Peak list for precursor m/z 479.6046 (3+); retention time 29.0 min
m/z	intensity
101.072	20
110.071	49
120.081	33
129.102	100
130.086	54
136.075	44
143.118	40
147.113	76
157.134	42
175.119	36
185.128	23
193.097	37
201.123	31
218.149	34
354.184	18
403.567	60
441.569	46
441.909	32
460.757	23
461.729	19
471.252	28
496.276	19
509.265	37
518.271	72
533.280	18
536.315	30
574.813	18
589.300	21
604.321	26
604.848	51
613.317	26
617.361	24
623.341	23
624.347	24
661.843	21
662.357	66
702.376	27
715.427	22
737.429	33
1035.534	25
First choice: LDHNRALSQLAAK (firm, 99%)
PTMs: none
Chemical formula: C61H105N21O19
Calculated monoisotopic mass: 1435.7896 Da
Intensity explained: 60%
Backbone bonds with an ion: 9 of 12
Residues whose order the peaks leave open: N4-A6, S8-Q9
What each peak is: {"y1-H2O": 129.102, "y1": 147.113, "b9^2+": 518.271, "y12^2+": 662.357, "y11^3+": 403.567, "y1-NH3": 130.086, "y11^2+": 604.848, "imm. H": 110.071, "internal AL-CO": 157.134, "b9-H2O^2+": 509.265, "y2": 218.149, "y12^3+": 441.909, "a2": 201.123, "y10^2+": 536.315, "b9": 1035.534, "y6": 617.361, "internal AL": 185.128, "imm. Q": 101.072, "b10^2+": 574.813, "b6^2+": 354.184}

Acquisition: Material from Burkholderia sp. H5.7(2011) was analysed. Sample details: strain: SRS-46; genome: SAMN08567954; material: cells; treatment: uranyl nitrate; dose: 1000 µM uranium; time: 1 day; medium: 4 M medium with 0.04% yeast extract. enzyme=trypsin. The mass spectrometer was Q Exactive.